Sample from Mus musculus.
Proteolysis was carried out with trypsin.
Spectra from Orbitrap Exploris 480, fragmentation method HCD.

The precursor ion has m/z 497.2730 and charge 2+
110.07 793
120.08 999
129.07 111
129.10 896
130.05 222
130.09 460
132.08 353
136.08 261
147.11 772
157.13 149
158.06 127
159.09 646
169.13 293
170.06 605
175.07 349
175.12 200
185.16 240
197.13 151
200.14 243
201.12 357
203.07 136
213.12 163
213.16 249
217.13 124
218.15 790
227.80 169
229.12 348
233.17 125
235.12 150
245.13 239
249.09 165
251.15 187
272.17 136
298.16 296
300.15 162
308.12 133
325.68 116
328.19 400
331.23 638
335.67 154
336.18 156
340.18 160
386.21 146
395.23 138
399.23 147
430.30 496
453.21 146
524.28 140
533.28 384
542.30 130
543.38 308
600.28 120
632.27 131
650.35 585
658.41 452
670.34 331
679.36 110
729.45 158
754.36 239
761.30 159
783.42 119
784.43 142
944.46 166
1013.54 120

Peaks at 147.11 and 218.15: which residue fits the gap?
Difference 71.04, in line with alanine (A) (residue mass 71.04).

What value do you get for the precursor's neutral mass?
It is 992.531 Da, since (m/z − 1.00728) × 2 gives that value.

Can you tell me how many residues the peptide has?
It contains 9 residues.

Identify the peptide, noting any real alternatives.
FPVPTYAAK (99%)

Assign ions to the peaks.
120.08 is imm(F), 129.10 is y1-H2O, 130.09 is y1-NH3, 136.08 is imm(Y), 147.11 is y1, 200.14 is y2-H2O, 201.12 is y2-NH3, 217.13 is a2, 218.15 is y2, 245.13 is b2, 325.68 is y6^2+, 395.23 is internal-PVPT, 524.28 is b5-H2O, 542.30 is b5, 650.35 is y6
Likely interfering peptide: DSNNLC(cam)LHFNPR, 3+, precursor 496.23. Ions: 175.12 is y1, 203.07 is b2, 272.17 is y2, 386.21 is y3, 533.28 is y4, 670.34 is y5, 783.42 is y6